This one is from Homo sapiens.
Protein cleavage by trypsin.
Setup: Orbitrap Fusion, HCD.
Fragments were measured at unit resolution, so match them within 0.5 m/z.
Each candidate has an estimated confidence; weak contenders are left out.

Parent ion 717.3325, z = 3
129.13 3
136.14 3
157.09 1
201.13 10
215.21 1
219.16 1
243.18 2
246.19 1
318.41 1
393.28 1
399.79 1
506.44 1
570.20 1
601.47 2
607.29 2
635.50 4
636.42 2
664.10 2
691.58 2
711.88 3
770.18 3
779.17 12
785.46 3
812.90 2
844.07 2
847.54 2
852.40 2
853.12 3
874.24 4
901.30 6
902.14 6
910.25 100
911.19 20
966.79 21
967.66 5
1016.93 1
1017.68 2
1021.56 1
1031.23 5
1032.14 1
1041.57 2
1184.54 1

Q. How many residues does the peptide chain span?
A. It contains 17 residues.

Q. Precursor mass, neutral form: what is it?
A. M = (m/z − 1.00728) × 3 = 2148.976 Da.

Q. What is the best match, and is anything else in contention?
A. RHVLEYNEERDDFDLEA 99%

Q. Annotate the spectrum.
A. 910.25 (b14^2); 966.79 (b15^2); 779.17 (b12^2); 201.13 (y2-H2O); 1031.23 (b16^2); 635.50 (b5); 136.14 (imm(Y)); 129.13 (a1); 852.40 (b13^2); 664.10 (b10^2); 636.42 (b5 M+1)

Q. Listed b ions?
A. b5, b10, b12, b13, b14, b15 and b16.